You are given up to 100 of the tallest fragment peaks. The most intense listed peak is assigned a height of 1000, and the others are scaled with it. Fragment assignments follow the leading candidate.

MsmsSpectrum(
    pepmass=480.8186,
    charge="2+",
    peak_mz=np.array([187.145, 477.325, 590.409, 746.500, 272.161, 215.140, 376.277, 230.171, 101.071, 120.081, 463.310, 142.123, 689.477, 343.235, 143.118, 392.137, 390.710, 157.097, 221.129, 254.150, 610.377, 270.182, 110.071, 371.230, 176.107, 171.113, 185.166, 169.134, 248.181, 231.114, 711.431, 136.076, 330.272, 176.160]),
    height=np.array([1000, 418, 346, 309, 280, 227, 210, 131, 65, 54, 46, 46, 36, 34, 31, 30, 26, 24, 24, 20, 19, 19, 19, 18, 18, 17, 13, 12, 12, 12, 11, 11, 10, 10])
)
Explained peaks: 143.118 [internal IG-CO] | 157.097 [internal GV] | 171.113 [internal IG] | 187.145 [a2] | 215.140 [b2] | 230.171 [tag ion] | 254.150 [b3-H2O] | 270.182 [internal IGV] | 272.161 [b3] | 343.235 [a4] | 371.230 [b4] | 376.277 [y1] | 477.325 [y2] | 590.409 [y3] | 689.477 [y4] | 746.500 [y5]
Shortlist:
#1 TIGVITK[+229.1629] - secure, 98%
Mods: a TMT 6/10/11-plex tag on K7; Elemental formula: C41[13C]4H82N9[15N]O12; Monoisotopic mass: 959.6218 Da; Precursor error: +0.9 ppm; Matched intensity: 88%; Bond coverage: 5 of 6; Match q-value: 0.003; Neutral mass: 959.623 Da; Stretches of unproven order: T1-I2

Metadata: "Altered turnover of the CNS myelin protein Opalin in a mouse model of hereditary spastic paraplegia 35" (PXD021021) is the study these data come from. Biological source: Mus musculus. Digestion: trypsin. Data acquired on LTQ Orbitrap Velos. Fragment m/z values are singly charged equivalents where a charge could be assigned, and as recorded otherwise.